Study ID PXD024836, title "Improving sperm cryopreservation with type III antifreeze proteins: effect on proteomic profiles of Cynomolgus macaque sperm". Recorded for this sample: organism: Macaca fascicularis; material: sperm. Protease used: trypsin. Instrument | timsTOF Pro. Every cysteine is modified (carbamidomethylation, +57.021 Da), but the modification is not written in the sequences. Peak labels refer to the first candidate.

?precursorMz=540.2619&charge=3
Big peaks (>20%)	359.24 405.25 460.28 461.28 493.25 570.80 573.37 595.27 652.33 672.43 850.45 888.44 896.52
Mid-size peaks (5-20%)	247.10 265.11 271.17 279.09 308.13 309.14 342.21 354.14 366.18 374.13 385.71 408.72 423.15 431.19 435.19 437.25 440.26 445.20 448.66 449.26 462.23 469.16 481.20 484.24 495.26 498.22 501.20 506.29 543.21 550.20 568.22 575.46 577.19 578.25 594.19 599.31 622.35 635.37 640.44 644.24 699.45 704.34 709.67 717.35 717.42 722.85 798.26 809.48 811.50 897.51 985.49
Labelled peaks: 271.17 = y2-NH3, 342.21 = y3-NH3, 354.14 = ESH internal, 359.24 = y3, 405.25 = y7++, 440.26 = y8-NH3++, 460.28 = y4, 469.16 = DESH internal, 570.80 = y10++, 573.37 = y5, 652.33 = y11++, 672.43 = y6, 722.85 = b12++, 809.48 = y7, 896.52 = y8
Rank 1: WEYDESHVITALR (almost certain, 99%)
Calculated mass: 1617.7787 Da
Precursor mass error: -9.2 ppm
Matched intensity: 40%
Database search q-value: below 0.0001
Neutral mass: 1617.764 Da
Order not fixed by the main ion series: W1-E2, D4-E5, A11-L12